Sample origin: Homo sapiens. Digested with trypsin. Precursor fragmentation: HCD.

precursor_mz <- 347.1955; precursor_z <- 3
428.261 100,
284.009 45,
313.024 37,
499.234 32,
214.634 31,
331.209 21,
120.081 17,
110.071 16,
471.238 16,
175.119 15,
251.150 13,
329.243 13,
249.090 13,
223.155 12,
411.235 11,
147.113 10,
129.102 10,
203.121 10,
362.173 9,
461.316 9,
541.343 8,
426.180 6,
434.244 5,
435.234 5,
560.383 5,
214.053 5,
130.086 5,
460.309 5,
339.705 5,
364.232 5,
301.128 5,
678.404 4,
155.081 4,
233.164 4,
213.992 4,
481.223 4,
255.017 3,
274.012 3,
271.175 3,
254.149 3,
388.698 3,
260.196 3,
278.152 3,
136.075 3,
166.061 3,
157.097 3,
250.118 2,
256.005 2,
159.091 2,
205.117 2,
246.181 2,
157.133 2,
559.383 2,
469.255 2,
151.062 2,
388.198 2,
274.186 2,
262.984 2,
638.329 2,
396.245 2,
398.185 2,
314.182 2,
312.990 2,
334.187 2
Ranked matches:
  TM[Oxidation]IHIPGVR [99%]
Modified residues: oxidation on M2
Calculated mass: 1038.5644 Da
Precursor error: +0.2 ppm
Matched intensity: 60%
Bonds covered: 7 of 8
Protein's organism: Homo sapiens
Order not shown by the fragments: T1-M2
Fragment ions: 110.07 is imm. H, 129.10 is internal GV-CO, 155.08 is internal PG, 157.10 is internal GV, 175.12 is y_1, 214.63 is y_4²⁺, 223.16 is internal IH-CO, 249.09 is b_2, 250.12 is b_4²⁺, 251.15 is internal IH, 254.15 is internal PGV, 271.18 is y_5²⁺, 274.19 is y_2, 314.18 is y_3-NH3, 331.21 is y_3, 339.71 is y_6²⁺, 362.17 is b_3, 364.23 is internal IHI, 396.25 is y_7²⁺, 398.19 is internal M[Oxidation]IH, 411.24 is y_4-NH3, 428.26 is y_4, 435.23 is b_4-CH4SO, 471.24 is a_4, 481.22 is b_4-H2O, 499.23 is b_4, 541.34 is y_5, 678.40 is y_6